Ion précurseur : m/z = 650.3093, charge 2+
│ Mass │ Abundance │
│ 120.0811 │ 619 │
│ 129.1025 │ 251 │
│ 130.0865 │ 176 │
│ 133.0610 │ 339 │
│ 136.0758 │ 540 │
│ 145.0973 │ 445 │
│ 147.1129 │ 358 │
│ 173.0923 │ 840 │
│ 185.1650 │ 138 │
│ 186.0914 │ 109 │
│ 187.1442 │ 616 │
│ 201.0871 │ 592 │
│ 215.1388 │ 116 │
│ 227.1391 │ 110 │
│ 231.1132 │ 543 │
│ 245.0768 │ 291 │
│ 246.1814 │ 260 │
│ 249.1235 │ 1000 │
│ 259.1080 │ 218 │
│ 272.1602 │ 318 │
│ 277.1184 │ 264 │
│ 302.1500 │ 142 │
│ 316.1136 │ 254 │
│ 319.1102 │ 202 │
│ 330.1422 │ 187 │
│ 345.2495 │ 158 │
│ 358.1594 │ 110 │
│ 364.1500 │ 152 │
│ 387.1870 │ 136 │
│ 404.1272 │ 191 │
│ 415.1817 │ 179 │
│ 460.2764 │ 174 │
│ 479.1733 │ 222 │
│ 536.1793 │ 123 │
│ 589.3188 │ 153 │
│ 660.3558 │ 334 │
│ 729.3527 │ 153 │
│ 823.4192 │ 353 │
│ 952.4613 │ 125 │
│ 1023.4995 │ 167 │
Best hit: EFAEYAEDVVK (prob. 99%)
Elemental formula: C59H86N12O21; Precursor mass error: +0.8 ppm; Share of listed intensity explained: 67%; Cleavages seen: 9 of 10; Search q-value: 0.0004; Protein match: Importin-5 (LOC118262844, A0A2H1V8C6); Taxon: Spodoptera frugiperda; Measured neutral mass: 1298.604 Da; Cleavage: one end was not made by the enzyme; Order not shown by the fragments: E1-F2
Ion assignments:
120.0811 imm(F)
129.1025 y1-H2O
130.0865 y1-NH3
136.0758 imm(Y)
147.1129 y1
173.0923 internal-AE-CO
201.0871 internal-AE
245.0768 internal-ED
246.1814 y2
249.1235 a2
259.1080 b2-H2O
277.1184 b2
316.1136 internal-AED
330.1422 b3-H2O
345.2495 y3
364.1500 internal-AEY
415.1817 internal-AEDV
460.2764 y4
479.1733 internal-YAED
589.3188 y5
660.3558 y6
823.4192 y7
952.4613 y8
1023.4995 y9

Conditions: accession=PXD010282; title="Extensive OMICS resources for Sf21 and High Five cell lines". Organisms in this study: Spodoptera frugiperda and Trichoplusia ni. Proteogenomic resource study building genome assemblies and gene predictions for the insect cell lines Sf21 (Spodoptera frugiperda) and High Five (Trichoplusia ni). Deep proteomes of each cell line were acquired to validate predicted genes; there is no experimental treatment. Sample conditions: strain: Sf21; material: cells; extract: tryptic peptides, high pH reversed-phase prefractionated; method: MaxQuant Andromeda peak list, HCD FTMS. The peptides result from digestion with trypsin. Fragments with a clear isotope pattern were recalculated as singly charged ions.